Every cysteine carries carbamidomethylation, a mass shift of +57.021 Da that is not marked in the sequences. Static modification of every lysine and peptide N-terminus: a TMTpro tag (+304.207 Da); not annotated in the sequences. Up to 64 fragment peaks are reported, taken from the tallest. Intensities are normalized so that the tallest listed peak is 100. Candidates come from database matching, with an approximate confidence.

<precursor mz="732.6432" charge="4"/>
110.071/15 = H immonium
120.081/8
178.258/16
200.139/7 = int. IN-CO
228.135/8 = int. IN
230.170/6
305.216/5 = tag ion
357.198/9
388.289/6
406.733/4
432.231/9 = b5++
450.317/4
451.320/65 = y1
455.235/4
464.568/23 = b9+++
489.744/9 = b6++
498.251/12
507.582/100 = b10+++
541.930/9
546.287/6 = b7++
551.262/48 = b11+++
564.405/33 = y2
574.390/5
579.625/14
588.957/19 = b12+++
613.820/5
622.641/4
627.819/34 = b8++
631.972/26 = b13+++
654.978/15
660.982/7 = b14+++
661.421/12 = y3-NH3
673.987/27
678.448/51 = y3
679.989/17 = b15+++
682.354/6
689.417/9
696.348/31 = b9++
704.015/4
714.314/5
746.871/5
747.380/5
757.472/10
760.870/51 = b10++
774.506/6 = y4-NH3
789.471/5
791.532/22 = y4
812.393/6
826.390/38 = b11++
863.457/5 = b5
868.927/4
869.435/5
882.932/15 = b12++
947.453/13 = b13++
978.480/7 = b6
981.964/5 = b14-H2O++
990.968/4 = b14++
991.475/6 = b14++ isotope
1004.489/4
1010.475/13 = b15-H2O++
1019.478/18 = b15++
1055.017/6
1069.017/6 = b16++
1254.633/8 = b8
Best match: TREGN(+0.98)DLYHEMIESGVINLK 0.95
Error: +2.8 ppm
Explained intensity: 77%
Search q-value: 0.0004
Source protein: ATP synthase F(1) complex catalytic subunit beta, mitochondrial (Atp5f1b, P56480)

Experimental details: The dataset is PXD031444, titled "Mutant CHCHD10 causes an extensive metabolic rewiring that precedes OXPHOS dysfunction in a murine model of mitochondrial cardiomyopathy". The sample under study is from Mus musculus. Digestion of the proteins employed trypsin. Note that the data were acquired on Orbitrap Fusion Lumos with HCD fragmentation.